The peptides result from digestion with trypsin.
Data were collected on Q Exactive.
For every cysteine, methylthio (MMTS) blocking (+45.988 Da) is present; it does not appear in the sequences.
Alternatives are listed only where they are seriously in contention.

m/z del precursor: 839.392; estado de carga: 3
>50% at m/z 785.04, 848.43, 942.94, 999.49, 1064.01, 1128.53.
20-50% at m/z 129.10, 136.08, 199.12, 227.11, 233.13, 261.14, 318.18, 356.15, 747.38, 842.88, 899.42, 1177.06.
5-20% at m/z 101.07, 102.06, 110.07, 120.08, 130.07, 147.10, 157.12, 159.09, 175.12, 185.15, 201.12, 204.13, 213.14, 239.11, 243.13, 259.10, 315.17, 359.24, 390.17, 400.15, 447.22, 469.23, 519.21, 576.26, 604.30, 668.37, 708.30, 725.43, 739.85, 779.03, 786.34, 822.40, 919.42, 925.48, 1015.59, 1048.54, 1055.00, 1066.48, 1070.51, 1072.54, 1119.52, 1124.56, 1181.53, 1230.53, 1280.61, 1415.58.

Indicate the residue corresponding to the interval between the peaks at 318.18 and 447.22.
A difference of 129.04 is observed; it matches glutamate (E), residue mass 129.04.

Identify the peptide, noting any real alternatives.
1. YPEELSLLRPPEEEEEEEGGGK: almost certain, 99%

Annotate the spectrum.
imm. E (102.06), imm. Y (136.08), y2 (204.13), a2 (233.13), int(EL) (243.13), y4 (318.18), int(PEE) (356.15), b3 (390.17), y5 (447.22), int(PEEL) (469.23), b4 (519.21), y6 (576.26), y13(2+) (708.30), y21(3+) (785.04), y14(2+) (786.34), y15(2+) (842.88), y16(2+) (899.42), y17(2+) (942.94), y18(2+) (999.49), y19-18(2+) (1055.00), y19(2+) (1064.01), b19-18(2+) (1119.52), y21(2+) (1177.06), y13 (1415.58)